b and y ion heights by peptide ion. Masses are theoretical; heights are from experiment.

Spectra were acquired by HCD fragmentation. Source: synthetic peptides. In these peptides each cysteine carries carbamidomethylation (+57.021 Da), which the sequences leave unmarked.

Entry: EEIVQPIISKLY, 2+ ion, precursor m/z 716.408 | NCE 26
182.081	90	y1
259.092	480	b2
295.165	110	y2
372.177	569	b3
417.260	40	y7^2
423.260	100	y3
471.245	260	b4
481.289	40	y8^2
510.292	270	y4
569.329	30	b10^2
587.366	30	y10^2
599.304	220	b5
623.376	140	y5
625.871	40	b11^2
696.356	10	b6
736.460	30	y6
809.440	50	b7
833.513	999	y7
922.524	70	b8
961.572	170	y8
1009.556	30	b9
1060.640	170	y9
1137.651	30	b10
1173.724	60	y10
1250.735	30	b11

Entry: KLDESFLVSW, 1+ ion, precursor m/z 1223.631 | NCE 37
205.097	479	y1
242.186	464	b2
357.213	816	b3
486.256	422	b4
573.288	450	b5
720.356	999	b6
833.440	689	b7
932.509	422	b8

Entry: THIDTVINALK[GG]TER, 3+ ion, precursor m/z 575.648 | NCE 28
175.119	130	y1
239.114	420	b2
304.162	110	y2
324.177	40	y4^2
334.174	30	b6^2
352.198	160	b3
380.719	230	y5^2
390.716	110	b7^2
405.209	460	y3
416.238	170	y6^2
447.738	170	b8^2
467.225	90	b4
473.259	260	y7^2
483.256	210	b9^2
529.801	90	y8^2
568.273	280	b5
629.859	50	y10^2
647.347	969	y4
667.341	999	b6
687.373	60	y11^2
743.915	80	y12^2
760.431	749	y5
780.425	440	b7
831.468	509	y6
894.468	260	b8
945.511	819	y7
965.505	350	b9
1058.595	140	y8
1078.589	80	b10

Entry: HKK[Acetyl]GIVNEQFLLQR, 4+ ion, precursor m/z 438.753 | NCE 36
175.119	330	y1
208.634	20	y3^2
266.161	50	b2
303.178	320	y2
303.690	40	b5^2
353.224	70	b6^2
410.245	140	b7^2
416.262	999	y3
436.267	30	b3
474.767	180	b8^2
493.288	20	b4
529.346	529	y4
538.796	110	b9^2
606.372	110	b5
676.414	280	y5
705.441	150	b6
819.484	60	b7
948.526	30	b8
1076.585	20	b9

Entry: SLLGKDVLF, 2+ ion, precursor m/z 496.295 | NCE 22
166.086	490	y1
201.123	559	b2
279.170	120	y2
314.207	120	b3
357.213	10	b7^2
396.237	210	y7^2
413.755	40	b8^2
452.779	20	y8^2
499.324	10	b5
614.351	10	b6
621.361	20	y5
678.382	460	y6
713.419	340	b7
791.466	999	y7
826.503	490	b8

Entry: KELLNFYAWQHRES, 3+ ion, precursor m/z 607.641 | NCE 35
106.050	20	y1
258.145	110	b2
264.630	140	y4^2
299.682	20	b5^2
328.659	30	y5^2
371.229	150	b3
391.194	440	y3
421.699	210	y6^2
457.217	150	y7^2
484.313	110	b4
528.253	999	y4
538.749	110	y8^2
598.356	210	b5
612.283	100	y9^2
656.311	809	y5
669.305	140	y10^2
725.847	110	y11^2
745.424	370	b6
782.389	100	y12^2
842.390	759	y6
846.910	70	y13^2
908.488	80	b7
913.427	789	y7
979.525	130	b8
1076.491	290	y8
1165.604	10	b9
1223.559	60	y9
1337.602	10	y10

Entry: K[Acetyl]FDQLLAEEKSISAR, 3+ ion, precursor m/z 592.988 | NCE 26
175.119	20	y1
318.181	110	b2
331.203	10	y6^2
333.188	30	y3
395.725	50	y7^2
429.740	10	b7^2
433.208	60	b3
446.272	30	y4
460.246	30	y8^2
495.764	100	y9^2
533.304	130	y5
552.306	110	y10^2
561.267	30	b4
608.848	170	y11^2
661.399	50	y6
672.878	120	y12^2
674.351	60	b5
730.391	999	y13^2
787.435	40	b6
790.442	50	y7
803.925	430	y14^2
858.472	20	b7
919.484	60	y8
987.515	20	b8
990.521	110	y9
1103.605	50	y10

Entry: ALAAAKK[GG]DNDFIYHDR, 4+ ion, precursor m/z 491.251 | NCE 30
175.119	140	y1
185.128	420	b2
214.106	40	y3^2
256.166	80	b3
290.146	80	y2
295.638	160	y4^2
352.180	70	y5^2
425.714	120	y6^2
427.205	280	y3
458.245	20	b12^3
483.227	30	y7^2
522.255	60	y11^3
540.249	60	y8^2
545.934	170	y12^3
558.286	20	b14^3
569.613	310	y13^3
590.268	999	y4
593.292	929	y14^3
597.762	50	y9^2
630.987	50	y15^3
703.352	390	y5
718.831	140	y10^2
782.879	100	y11^2
818.397	180	y12^2
850.421	140	y6
853.916	70	y13^2
889.434	30	y14^2
965.448	30	y7

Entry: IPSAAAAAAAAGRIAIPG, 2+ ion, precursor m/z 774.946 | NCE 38
173.092	999	y2
211.144	240	b2
286.176	40	y3
298.176	160	b3
369.213	150	b4
440.250	120	b5
511.287	90	b6
582.325	40	b7
596.844	20	b14^2
626.398	20	y6
632.362	60	b15^2
683.420	120	y7
754.457	190	y8
825.494	300	y9
896.531	450	y10
967.568	539	y11
1038.605	559	y12
1079.596	70	b13
1109.643	480	y13
1180.680	320	y14
1192.680	10	b14
1251.717	130	y15
1263.717	180	b15
1338.749	290	y16
1376.801	100	b16
1435.802	80	y17

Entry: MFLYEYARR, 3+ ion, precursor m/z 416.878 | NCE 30
175.119	140	y1
279.116	70	b2
283.164	110	y4^2
347.685	60	y5^2
402.257	20	y3
429.217	360	y6^2
485.759	999	y7^2
559.293	939	y8^2
565.320	50	y4
694.363	50	y5
857.426	50	y6

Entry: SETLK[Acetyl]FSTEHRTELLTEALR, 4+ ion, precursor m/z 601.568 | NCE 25
217.082	170	b2
295.169	20	y5^2
318.130	30	b3
359.240	20	y3
488.283	30	y4
589.330	70	y5
601.319	999	b5
601.651	200	y15^3
658.353	120	y16^3
669.878	30	y11^2
696.048	120	y17^3
702.414	20	y6
729.730	619	y18^3
828.439	60	y14^2
851.426	30	b14^2
901.973	80	y15^2
987.026	50	y16^2

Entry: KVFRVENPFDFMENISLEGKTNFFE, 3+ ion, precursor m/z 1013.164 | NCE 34
148.060	350	y1
228.171	30	b2
295.129	619	y2
437.251	120	b7^2
442.197	50	y3
485.777	200	b8^2
531.340	70	b4
556.240	30	y4
559.311	130	b9^2
616.825	999	b10^2
630.409	60	b5
657.288	50	y5
690.359	579	b11^2
755.879	230	b12^2
759.451	270	b6
785.383	90	y6
820.401	320	b13^2
842.404	450	y7
873.494	609	b7
877.422	460	b14^2
933.964	130	b15^2
971.447	210	y8
1084.531	140	y9
1117.615	100	b9
1171.563	360	y10
1232.642	350	b10
1379.711	70	b11

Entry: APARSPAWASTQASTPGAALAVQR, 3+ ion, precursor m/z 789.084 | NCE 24
175.119	20	y1
303.178	30	y2
402.246	30	y3
419.222	30	b8^2
441.761	350	y9^2
454.741	60	b9^2
473.283	50	y4
483.267	20	b5
492.285	60	y10^2
498.257	40	b10^2
548.780	30	b11^2
586.367	40	y5
612.810	200	b12^2
648.328	320	b13^2
651.357	50	b7
657.404	50	y6
691.844	80	b14^2
728.441	20	y7
742.368	120	b15^2
785.463	60	y8
819.405	20	b17^2
837.437	100	b8
854.924	10	b18^2
882.516	999	y9
890.442	20	b19^2
908.474	100	b9
946.984	10	b20^2
983.563	120	y10
995.506	50	b10
1070.595	230	y11
1096.553	60	b11
1141.632	130	y12
1224.612	30	b12
1269.691	40	y13
1295.649	20	b13
1382.681	20	b14
1483.729	80	b15

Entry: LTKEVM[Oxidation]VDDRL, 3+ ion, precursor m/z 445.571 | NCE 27
215.139	80	b2
288.203	50	y2
309.166	10	y5^2
359.694	70	b6^2
382.684	30	y6^2
403.230	210	y3
472.277	20	b4
518.257	290	y4
560.787	390	y9^2
571.345	70	b5
602.306	70	b10^2
611.311	999	y10^2
617.325	310	y5
718.380	60	b6
764.361	50	y6
863.429	60	y7
992.472	100	y8